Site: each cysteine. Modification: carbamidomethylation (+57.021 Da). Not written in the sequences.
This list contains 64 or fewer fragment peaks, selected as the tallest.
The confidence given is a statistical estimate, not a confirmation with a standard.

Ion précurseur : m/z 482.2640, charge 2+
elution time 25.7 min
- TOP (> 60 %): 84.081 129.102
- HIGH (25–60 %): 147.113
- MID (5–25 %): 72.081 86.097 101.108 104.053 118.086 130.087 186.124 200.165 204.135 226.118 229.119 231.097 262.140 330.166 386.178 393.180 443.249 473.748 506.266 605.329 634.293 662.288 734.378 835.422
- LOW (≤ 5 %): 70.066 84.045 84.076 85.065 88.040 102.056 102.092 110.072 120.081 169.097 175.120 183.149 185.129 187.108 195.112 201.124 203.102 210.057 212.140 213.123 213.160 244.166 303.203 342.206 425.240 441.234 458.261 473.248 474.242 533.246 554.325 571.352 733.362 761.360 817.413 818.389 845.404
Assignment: KTEVLMDK (99%)
Elemental formula: C41H74N10O14S
Theoretical neutral mass: 962.5107 Da
Precursor error: +2.9 ppm
Intensity explained: 71%
Bond coverage: 7 of 7
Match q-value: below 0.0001
From protein: Protein containing ALS2cr12 (ALS2CR12) signature (B0507.8, Q22882)
Protein positions: 159-166
Neutral mass: 962.513 Da
Order not shown by the fragments: none
Annotated peaks: immonium K-NH3 84.081, y1-H2O 129.102, y1 147.113, y1-NH3 130.087, y2 262.140, y7 835.422, immonium L/I 86.097, int(TEV) 330.166, y3 393.180, immonium V 72.081, y4 506.266, y5 605.329, y6 734.378, immonium M 104.053, a1 101.108, int(TEVL) 443.249, precursor-NH3++ 473.748, immonium E 102.056, b7 817.413, b2-H2O 212.140, b4-NH3 441.234, immonium D 88.040, b5 571.352, b2-NH3 213.123, immonium E-H2O 84.045, y7-NH3 818.389, b4 458.261, b5-NH3 554.325

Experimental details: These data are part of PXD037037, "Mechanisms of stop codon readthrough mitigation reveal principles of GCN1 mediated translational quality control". Species listed for the study: Caenorhabditis elegans and Homo sapiens. Protease: trypsin. Mass spectrometer: Q Exactive HF. Fragmentation method: HCD.